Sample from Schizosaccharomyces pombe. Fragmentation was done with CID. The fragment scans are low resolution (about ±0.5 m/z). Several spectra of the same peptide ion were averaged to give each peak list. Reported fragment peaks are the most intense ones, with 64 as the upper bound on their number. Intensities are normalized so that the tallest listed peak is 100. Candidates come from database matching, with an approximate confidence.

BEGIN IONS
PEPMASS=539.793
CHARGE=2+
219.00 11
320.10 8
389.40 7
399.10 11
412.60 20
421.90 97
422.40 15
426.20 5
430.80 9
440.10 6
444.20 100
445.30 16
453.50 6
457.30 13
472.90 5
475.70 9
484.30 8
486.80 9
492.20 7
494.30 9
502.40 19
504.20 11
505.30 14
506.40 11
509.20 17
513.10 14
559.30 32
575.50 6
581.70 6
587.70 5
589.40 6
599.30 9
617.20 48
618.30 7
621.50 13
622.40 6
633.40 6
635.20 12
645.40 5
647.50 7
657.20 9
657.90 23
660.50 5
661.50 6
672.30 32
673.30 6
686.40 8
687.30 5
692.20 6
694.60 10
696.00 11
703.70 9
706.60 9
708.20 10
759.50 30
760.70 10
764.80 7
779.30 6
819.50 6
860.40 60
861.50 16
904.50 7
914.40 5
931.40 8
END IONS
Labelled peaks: 444.20 = y4 | 559.30 = y5 | 672.30 = y6 | 759.50 = y7 | 860.40 = y8 | 430.80 = y8++ | 931.40 = y9 | 219.00 = b2 | 320.10 = b3 | 635.20 = b6 | 426.20 = y4-H2O | 421.90 = y8-H2O++ | 617.20 = b6-H2O | 492.20 = a5 | 904.50 = a9 | 445.30 = y4 iso1 | 618.30 = b6-H2O iso1 | 673.30 = y6 iso1 | 861.50 = y8 iso1
Interpretation: FATSIDPSLK (prob. 0.99)
Modified residues: none
Formula: C49H79N11O16
Intensity explained: 55%
Bond coverage: 6 of 9